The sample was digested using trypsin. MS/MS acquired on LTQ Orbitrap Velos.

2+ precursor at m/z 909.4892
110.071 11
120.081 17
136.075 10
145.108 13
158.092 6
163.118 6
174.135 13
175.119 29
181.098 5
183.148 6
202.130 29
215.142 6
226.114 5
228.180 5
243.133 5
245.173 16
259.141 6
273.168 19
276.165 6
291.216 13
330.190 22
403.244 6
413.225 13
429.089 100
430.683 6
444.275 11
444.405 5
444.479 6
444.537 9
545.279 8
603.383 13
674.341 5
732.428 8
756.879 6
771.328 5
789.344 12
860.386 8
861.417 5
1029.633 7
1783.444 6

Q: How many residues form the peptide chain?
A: 16 amino acid residues.

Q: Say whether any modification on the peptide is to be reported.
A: Yes, it bears an iTRAQ 4-plex tag on the N-terminus.

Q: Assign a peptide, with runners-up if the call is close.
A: [+144.1021]-GAGTNEDALIEILTTR 0.99

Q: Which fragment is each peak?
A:
145.108,cleaved tag
158.092,y1-NH3
174.135,a1
175.119,y1
202.130,b1
243.133,internal-IE
245.173,a2
259.141,y2-NH3
273.168,b2
276.165,y2
330.190,b3
413.225,b4-H2O
545.279,b5
603.383,y5
732.428,y6
789.344,b7
860.386,b8
1029.633,y9

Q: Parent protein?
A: Annexin A3 (ANXA3, P12429), residues 105 to 120.

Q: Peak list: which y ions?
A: y1, y2, y5, y6 and y9.

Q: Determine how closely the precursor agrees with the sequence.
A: From the calculated m/z, 909.4899, an error of -0.8 ppm follows.